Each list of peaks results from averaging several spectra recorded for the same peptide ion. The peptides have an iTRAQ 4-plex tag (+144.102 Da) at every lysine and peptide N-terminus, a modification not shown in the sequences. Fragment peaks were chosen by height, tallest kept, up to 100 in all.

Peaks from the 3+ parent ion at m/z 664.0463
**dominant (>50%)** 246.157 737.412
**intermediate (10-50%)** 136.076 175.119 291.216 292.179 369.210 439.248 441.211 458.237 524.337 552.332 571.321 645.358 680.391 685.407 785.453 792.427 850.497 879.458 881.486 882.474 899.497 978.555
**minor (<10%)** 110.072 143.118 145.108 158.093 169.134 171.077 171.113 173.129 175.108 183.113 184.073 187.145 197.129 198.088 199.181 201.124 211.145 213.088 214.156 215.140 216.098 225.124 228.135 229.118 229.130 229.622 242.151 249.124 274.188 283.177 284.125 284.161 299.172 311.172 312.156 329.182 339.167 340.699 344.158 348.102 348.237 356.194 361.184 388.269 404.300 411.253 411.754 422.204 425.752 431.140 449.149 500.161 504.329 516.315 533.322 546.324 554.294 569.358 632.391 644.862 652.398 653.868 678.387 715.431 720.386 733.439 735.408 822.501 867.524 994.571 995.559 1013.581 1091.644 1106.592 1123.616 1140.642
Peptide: FFLQGIQLNTILPDAR
Confidence: 0.99
Runners-up: none found
Elemental formula: C90[13C]3H148N23[15N]O24
Theoretical neutral mass: 1989.1169 Da
Intensity explained: 72%
Bond coverage: 14 of 15
Stretches of unproven order: T10-I11
Peaks accounted for: 246.16 = y2; 737.41 = b5; 571.32 = y5; 458.24 = y4; 552.33 = b3; 899.50 = y8; 680.39 = b4; 785.45 = y7; 850.50 = b6; 439.25 = b2; 978.56 = b7; 175.12 = y1; 441.21 = y4-17; 882.47 = y8-17; 524.34 = a3; 292.18 = b1; 881.49 = y8-18; 143.12 = GI-28 internal; 216.10 = NT internal; 995.56 = y9-17; 822.50 = a6; 211.15 = LP internal; 242.15 = LQ internal; 311.17 = LNT-18 internal; 197.13 = TI-18 internal; 329.18 = LNT internal; 145.11 = whole tag; 229.62 = y4^2; 228.14 = LN internal; 299.17 = LQG internal; 214.16 = LQ-28 internal; 1123.62 = y10-17; 215.14 = TI internal; 198.09 = NT-18 internal; 1140.64 = y10; 652.40 = a4; 994.57 = y9-18; 187.15 = TI-28 internal; 361.18 = y3; 171.11 = GI internal; 1091.64 = b8; 720.39 = b5-17; 284.13 = PDA internal; 213.09 = PD internal; 158.09 = y1-17; 554.29 = y5-17; 229.13 = y2-17; 344.16 = y3-17; 356.19 = QLN internal; 411.25 = a2

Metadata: In terms of species, the sample is from Plasmodium falciparum. Precursor fragmentation: HCD.